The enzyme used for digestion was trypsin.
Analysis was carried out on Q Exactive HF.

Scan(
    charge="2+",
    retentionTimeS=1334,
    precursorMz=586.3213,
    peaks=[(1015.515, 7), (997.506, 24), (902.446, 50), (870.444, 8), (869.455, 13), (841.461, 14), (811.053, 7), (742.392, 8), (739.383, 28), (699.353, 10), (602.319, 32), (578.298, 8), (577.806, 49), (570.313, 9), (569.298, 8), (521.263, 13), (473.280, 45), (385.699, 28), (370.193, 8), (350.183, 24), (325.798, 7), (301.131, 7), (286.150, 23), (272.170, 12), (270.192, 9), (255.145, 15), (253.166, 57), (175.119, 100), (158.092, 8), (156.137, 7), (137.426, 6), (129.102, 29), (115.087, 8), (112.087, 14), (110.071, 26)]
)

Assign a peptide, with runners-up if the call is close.
IRYHEAVQR
Chance of being right: 99%

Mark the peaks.
y_1 +R = 175.12, y_4 +AVQ = 473.28, y_5 +E = 602.32, y_6 +H = 739.38, y_6 2+ = 370.19, y_7 +Y = 902.45, b_2 +IR = 270.19, b_4 +YH = 570.31, b_5 +E = 699.35, b_5 2+ = 350.18, b_6 2+ +A = 385.70, b_7 +V = 869.46, b_8 +Q = 997.51, y_1-NH3 = 158.09, y_2-NH3 = 286.15, y_8-NH3 2+ = 521.26, b_2-NH3 = 253.17, a_7 = 841.46, precursor-NH3 2+ = 577.81, YH internal = 301.13, imm(H) = 110.07, imm(R-NH3) = 112.09

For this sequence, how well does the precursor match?
+1.9 ppm, based on a calculated m/z of 586.3202.